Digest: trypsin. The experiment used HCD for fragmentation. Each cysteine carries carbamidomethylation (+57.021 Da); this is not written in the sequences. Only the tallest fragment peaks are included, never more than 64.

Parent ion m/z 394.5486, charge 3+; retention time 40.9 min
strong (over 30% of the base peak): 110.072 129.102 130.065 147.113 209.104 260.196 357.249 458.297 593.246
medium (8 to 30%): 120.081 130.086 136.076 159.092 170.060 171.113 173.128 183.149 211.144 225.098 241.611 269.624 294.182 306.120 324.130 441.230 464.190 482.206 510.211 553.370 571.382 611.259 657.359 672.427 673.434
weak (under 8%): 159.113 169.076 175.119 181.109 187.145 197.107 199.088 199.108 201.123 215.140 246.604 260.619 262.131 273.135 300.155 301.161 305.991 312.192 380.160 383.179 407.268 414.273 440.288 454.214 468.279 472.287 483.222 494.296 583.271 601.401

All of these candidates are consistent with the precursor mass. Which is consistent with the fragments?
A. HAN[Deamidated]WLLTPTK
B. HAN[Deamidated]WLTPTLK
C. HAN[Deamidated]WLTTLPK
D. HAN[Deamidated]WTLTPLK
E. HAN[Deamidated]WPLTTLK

Candidate D, HAN[Deamidated]WTLTPLK. In terms of matched b and y ions, the counts are 5 for A, 7 for B, 7 for C, 10 for D and 6 for E.

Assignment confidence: confident
Peak identities: [(147.113, "y1+"), (260.196, "y2+"), (357.249, "y3+"), (458.297, "y4+"), (571.382, "y5+"), (672.427, "y6+"), (209.104, "b2+"), (324.130, "b3+"), (510.211, "b4+"), (611.259, "b5+"), (129.102, "y1-H2O+"), (130.086, "y1-NH3+"), (440.288, "y4-H2O+"), (553.370, "y5-H2O+"), (306.120, "b3-H2O+"), (246.604, "b4-H2O++"), (593.246, "b5-H2O+"), (181.109, "a2+"), (171.113, "internal TP-CO"), (183.149, "internal PL-CO"), (187.145, "internal TL-CO"), (199.108, "internal TP"), (211.144, "internal PL"), (215.140, "internal TL"), (294.182, "internal LTP-H2O"), (312.192, "internal LTP"), (110.072, "imm H"), (159.092, "imm W")]